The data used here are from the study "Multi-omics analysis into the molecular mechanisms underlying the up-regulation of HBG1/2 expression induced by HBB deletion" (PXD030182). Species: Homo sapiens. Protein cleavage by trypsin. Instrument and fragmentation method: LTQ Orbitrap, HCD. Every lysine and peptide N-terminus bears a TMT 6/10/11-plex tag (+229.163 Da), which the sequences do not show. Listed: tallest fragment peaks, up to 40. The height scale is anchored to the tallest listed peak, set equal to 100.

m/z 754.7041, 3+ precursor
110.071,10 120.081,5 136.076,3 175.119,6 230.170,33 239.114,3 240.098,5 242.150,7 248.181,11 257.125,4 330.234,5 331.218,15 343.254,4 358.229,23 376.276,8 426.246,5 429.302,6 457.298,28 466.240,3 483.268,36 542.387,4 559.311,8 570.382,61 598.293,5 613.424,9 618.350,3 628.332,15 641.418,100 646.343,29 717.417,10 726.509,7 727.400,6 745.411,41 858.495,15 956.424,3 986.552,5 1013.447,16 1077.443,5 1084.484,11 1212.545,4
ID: TPMSVLQQAGGSM(+15.99)MDGPGPR [0.60]; else TPMSVLQQAGGSMM(+15.99)DGPGPR [0.35]
The fragments leave the site open.
Protein's organism: Homo sapiens
Observed mass: 2261.090 Da
Annotated peaks under the best match:
745.411,b5
483.268,y5
230.170,whole tag
646.343,b4
1013.447,y11-CH4SO
331.218,b1
858.495,b6
628.332,b4-H2O
1084.484,y12-CH4SO
717.417,a5
559.311,b3
175.119,y1
727.400,b5-H2O
986.552,b7
426.246,y4
598.293,y6
1077.443,y11
257.125,int. QAG
1212.545,y13-CH4SO
466.240,y5-NH3
956.424,y10-CH4SO
618.350,a4